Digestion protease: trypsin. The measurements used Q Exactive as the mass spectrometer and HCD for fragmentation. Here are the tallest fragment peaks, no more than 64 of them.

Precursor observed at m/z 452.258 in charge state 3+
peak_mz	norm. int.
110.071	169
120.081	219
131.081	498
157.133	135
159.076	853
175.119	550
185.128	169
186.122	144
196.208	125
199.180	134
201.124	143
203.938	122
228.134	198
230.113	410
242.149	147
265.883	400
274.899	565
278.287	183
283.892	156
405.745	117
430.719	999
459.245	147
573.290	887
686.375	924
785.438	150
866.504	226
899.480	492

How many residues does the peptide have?
A total of 12 residues.

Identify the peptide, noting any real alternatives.
- TGALLNVLNFHR | 99%

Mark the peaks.
110.071 -> imm H, 120.081 -> imm F, 131.081 -> a2, 157.133 -> internal AL-CO, 159.076 -> b2, 175.119 -> y1, 185.128 -> internal AL, 228.134 -> internal LN, 230.113 -> b3, 242.149 -> internal GAL, 459.245 -> y3, 573.290 -> y4, 686.375 -> y5, 785.438 -> y6, 899.480 -> y7

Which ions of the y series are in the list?
y1, y3, y4, y5, y6 and y7.

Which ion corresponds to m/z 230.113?
m/z 230.113 is due to b3, that is, the first 3 residues (TGA), charge 1+.

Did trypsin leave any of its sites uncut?
No.

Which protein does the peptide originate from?
SIR4-interacting protein SIF2 (SIF2, P38262), residues 250 to 261.